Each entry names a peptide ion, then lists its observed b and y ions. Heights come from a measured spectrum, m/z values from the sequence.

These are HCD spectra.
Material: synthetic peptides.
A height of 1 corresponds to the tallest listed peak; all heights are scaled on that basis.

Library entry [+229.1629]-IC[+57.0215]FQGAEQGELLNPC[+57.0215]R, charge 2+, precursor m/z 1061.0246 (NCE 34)
<pre>
175.12/0.300 = y1
335.15/0.040 = y2
343.25/1.000 = b1
432.20/0.740 = y3
503.28/0.580 = b2
546.25/0.370 = y4
650.35/0.280 = b3
659.33/0.150 = y5
772.41/0.320 = y6
778.41/0.440 = b4
835.43/0.170 = b5
889.90/0.010 = y15^2+
901.46/0.030 = y7
906.47/0.220 = b6
958.48/0.200 = y8
1035.51/0.310 = b7
1086.54/0.240 = y9
1163.57/0.120 = b8
1215.58/0.100 = y10
1220.59/0.040 = b9
1286.62/0.060 = y11
1343.64/0.240 = y12
1349.64/0.140 = b10
1462.72/0.080 = b11
1471.70/0.090 = y13
1575.80/0.060 = b12
1618.76/0.050 = y14
1689.85/0.050 = b13
1778.79/0.070 = y15
</pre>

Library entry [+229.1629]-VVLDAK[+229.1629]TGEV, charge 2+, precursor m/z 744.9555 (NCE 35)
<pre>
329.24/1.000 = b1
405.20/0.010 = y4
428.31/0.590 = b2
541.39/0.240 = b3
542.86/0.300 = b6^2+
593.38/0.170 = b7^2+
621.89/0.140 = b8^2+
656.42/0.810 = b4
686.42/0.590 = b9^2+
727.46/0.140 = b5
762.46/0.140 = y5
833.49/0.580 = y6
948.52/0.210 = y7
1061.60/0.250 = y8
1160.67/0.350 = y9
</pre>

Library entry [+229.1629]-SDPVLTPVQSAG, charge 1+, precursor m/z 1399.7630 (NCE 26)
<pre>
432.23/0.410 = b2
529.28/0.020 = b3
558.29/0.120 = y6
628.35/0.190 = b4
659.34/0.080 = y7
741.43/0.410 = b5
772.42/0.020 = y8
842.48/1.000 = b6
968.54/0.170 = y10
1038.60/0.230 = b8
1083.57/0.020 = y11
1166.66/0.260 = b9
1253.69/0.130 = b10
1324.73/0.170 = b11
</pre>

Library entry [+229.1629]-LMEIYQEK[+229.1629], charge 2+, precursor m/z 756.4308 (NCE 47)
<pre>
343.25/0.830 = b1
376.28/0.530 = y1
474.29/0.490 = b2
505.32/0.130 = y2
603.34/1.000 = b3
633.38/0.100 = y3
716.42/0.210 = b4
796.44/0.080 = y4
879.48/0.040 = b5
</pre>

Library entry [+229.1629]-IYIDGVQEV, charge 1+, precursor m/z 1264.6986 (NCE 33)
<pre>
118.09/0.010 = y1
343.25/0.540 = b1
375.19/0.020 = y3
506.32/0.630 = b2
619.40/0.350 = b3
734.43/1.000 = b4
759.39/0.010 = y7
791.45/0.510 = b5
890.52/0.440 = b6
922.45/0.010 = y8
1018.58/0.210 = b7
1147.62/0.160 = b8
</pre>

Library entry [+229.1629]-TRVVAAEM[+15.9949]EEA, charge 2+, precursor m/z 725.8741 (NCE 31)
<pre>
219.10/0.060 = y2
378.75/0.040 = b5^2+
414.27/0.070 = b6^2+
478.79/0.330 = b7^2+
487.32/0.030 = b2
495.18/0.040 = y4
552.31/0.220 = b8^2+
616.83/0.510 = b9^2+
681.35/1.000 = b10^2+
756.49/0.090 = b5
827.53/0.150 = b6
956.57/0.320 = b7
1103.61/0.110 = b8
1232.65/0.160 = b9
</pre>

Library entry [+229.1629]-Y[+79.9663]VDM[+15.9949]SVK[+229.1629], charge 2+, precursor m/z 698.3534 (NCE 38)
<pre>
376.28/0.980 = y1
473.20/0.600 = b1
475.34/0.430 = y2
562.38/0.340 = y3
572.27/0.200 = b2
687.30/1.000 = b3
709.41/0.130 = y4
824.44/0.040 = y5
834.33/0.020 = b4
921.36/0.030 = b5
923.51/0.040 = y6
1020.43/0.030 = b6
</pre>

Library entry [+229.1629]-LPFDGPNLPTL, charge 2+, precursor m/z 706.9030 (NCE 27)
<pre>
233.15/0.090 = y2
330.20/1.000 = y3
343.25/0.100 = b1
443.29/0.050 = y4
587.38/0.090 = b3
702.40/0.210 = b4
711.40/0.010 = y7
759.42/0.120 = b5
970.52/0.250 = b7
1070.55/0.010 = y10
1083.60/0.770 = b8
</pre>

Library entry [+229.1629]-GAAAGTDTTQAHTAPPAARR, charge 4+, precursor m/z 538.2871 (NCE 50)
<pre>
175.12/0.430 = y1
285.68/0.120 = y5^2+
287.19/0.170 = b1
326.19/0.020 = y9^3+
334.20/0.160 = y6^2+
358.23/0.550 = b2
369.72/0.040 = y7^2+
429.27/1.000 = b3
473.29/0.040 = y4
488.78/0.020 = y9^2+
500.30/0.500 = b4
524.29/0.020 = y10^2+
557.32/0.400 = b5
570.35/0.120 = y5
658.37/0.080 = b6
667.40/0.150 = y6
738.44/0.060 = y7
773.40/0.270 = b7
839.48/0.050 = y8
874.45/0.030 = b8
975.49/0.010 = b9
976.54/0.010 = y9
1103.55/0.010 = b10
</pre>

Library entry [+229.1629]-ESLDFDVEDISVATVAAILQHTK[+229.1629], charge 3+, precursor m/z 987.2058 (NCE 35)
<pre>
307.69/0.090 = y3^2+
359.21/0.170 = b1
376.28/0.940 = y1
477.32/0.770 = y2
559.33/0.130 = b3
614.38/0.850 = y3
674.36/0.580 = b4
742.44/0.380 = y4
821.42/0.240 = b5
855.52/0.650 = y5
936.45/1.000 = b6
968.61/0.330 = y6
1035.52/0.560 = b7
1039.65/0.350 = y7
1110.68/0.480 = y8
1164.56/0.270 = b8
1209.75/0.150 = y9
1279.59/0.760 = b9
1310.80/0.210 = y10
1392.67/0.180 = b10
1479.71/0.100 = b11
</pre>

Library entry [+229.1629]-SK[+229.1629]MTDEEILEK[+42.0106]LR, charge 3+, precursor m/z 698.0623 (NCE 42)
<pre>
175.12/0.680 = y1
288.20/0.100 = y2
317.20/0.130 = b1
337.73/0.110 = b2^2+
403.25/0.090 = b3^2+
453.78/0.060 = b4^2+
458.31/0.370 = y3
511.29/0.790 = b5^2+
575.81/0.300 = b6^2+
587.35/0.170 = y4
640.33/1.000 = b7^2+
696.88/0.300 = b8^2+
700.44/0.230 = y5
753.42/0.130 = b9^2+
813.52/0.170 = y6
817.94/0.080 = b10^2+
888.49/0.040 = y12^2+
942.56/0.120 = y7
959.53/0.060 = b12^2+
1021.58/0.040 = b5
1071.60/0.270 = y8
1150.62/0.030 = b6
1186.63/0.090 = y9
1279.66/0.070 = b7
1287.68/0.070 = y10
1418.72/0.070 = y11
</pre>